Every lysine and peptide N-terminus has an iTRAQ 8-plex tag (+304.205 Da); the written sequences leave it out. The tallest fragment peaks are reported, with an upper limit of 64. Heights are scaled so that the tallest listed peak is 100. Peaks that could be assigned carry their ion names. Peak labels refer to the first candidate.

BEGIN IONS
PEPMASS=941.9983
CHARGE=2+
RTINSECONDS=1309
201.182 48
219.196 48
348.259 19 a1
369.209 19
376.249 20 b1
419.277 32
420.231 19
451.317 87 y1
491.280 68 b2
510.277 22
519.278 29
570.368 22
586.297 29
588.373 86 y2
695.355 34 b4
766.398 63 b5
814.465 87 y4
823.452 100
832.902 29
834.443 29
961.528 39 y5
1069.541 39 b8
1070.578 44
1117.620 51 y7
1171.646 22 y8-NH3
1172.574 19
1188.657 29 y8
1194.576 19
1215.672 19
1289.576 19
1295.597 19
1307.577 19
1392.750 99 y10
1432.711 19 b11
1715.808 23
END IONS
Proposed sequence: ADGFAGVFPEHK
Match confidence: very strong
Mods: only the fixed ones
Bonds covered: 8 of 11
Order not fixed by the main ion series: G3-F4, G6-V7, P9-E10

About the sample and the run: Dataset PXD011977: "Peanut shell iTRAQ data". The biological source of the sample is Arachis hypogaea. Experimental condition: run type: fraction series; material: shell; extract: high-pH reversed-phase peptide fraction; itraq channels: mixed treatment conditions. The enzyme used for digestion was trypsin. The instrument was TripleTOF 5600.